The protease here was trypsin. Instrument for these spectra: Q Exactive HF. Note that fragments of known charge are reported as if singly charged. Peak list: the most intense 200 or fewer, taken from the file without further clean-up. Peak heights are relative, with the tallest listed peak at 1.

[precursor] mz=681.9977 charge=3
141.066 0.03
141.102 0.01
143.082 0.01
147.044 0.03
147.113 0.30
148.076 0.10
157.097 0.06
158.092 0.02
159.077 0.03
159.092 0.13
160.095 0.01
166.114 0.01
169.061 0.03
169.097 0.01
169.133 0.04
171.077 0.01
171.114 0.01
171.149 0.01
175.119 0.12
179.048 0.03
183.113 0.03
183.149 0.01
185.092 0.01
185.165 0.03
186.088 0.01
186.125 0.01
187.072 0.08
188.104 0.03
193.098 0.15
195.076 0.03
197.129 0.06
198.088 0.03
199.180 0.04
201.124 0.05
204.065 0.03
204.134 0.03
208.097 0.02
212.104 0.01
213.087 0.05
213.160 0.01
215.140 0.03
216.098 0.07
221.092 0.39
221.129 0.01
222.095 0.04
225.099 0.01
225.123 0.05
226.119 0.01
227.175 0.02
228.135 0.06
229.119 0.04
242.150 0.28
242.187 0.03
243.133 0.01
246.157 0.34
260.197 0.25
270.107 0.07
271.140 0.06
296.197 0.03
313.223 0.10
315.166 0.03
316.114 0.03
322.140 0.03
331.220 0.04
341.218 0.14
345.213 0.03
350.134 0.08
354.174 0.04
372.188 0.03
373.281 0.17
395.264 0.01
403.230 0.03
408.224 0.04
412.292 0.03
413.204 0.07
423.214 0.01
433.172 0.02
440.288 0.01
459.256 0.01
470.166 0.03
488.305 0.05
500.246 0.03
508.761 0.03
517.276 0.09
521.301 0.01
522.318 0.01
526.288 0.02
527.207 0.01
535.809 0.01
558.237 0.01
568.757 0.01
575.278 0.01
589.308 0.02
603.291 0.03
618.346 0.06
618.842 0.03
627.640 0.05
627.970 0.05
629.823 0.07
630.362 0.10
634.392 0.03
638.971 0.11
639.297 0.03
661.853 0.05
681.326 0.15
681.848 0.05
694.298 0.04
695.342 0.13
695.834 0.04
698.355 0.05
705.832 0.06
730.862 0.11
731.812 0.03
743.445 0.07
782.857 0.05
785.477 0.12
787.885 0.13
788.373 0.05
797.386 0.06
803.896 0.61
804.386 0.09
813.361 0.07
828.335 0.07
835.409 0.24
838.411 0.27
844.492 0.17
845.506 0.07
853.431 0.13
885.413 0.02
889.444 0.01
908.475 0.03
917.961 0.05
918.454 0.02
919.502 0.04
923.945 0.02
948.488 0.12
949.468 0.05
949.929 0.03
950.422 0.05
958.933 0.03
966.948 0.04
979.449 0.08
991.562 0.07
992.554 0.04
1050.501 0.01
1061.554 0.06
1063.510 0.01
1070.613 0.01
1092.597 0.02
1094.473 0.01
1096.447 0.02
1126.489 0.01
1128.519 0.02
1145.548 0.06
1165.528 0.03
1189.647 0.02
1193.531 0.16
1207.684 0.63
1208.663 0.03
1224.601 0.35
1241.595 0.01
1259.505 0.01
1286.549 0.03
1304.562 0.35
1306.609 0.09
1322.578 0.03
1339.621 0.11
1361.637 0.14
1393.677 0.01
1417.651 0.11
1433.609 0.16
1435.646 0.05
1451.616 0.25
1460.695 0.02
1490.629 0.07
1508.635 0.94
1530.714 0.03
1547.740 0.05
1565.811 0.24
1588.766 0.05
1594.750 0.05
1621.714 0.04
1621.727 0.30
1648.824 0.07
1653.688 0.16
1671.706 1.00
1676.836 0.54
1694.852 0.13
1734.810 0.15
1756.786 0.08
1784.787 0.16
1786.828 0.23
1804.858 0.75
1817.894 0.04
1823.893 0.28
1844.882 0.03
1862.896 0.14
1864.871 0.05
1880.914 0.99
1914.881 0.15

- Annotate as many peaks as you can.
  y1 147.113; y2 260.197; y3 373.281; y4 488.305; y7 785.477; y9 1070.613; y9^2 535.809; y10 1207.684; y11^2 661.853; y13 1565.811; y14 1694.852; y15 1823.893; y16 1880.914; y16^3 627.640; b2 221.092; b3 350.134; b10 1259.505; b14 1671.706; b15 1784.787; y2-H2O 242.187; y14-H2O 1676.836; y16-H2O 1862.896; b14-H2O 1653.688; a2 193.098; a3 322.140; a15 1756.786; int(GET[Formyl]) 316.114; int(PSLD) 413.204; int(PSLDI) 526.288; immonium W 159.092; immonium W M+1 160.095; b2 M+1 222.095; y16^3 M+1 627.970

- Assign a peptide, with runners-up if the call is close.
  YGET[Formyl]GWDHREPSLDIIK, 85% or something else, 15%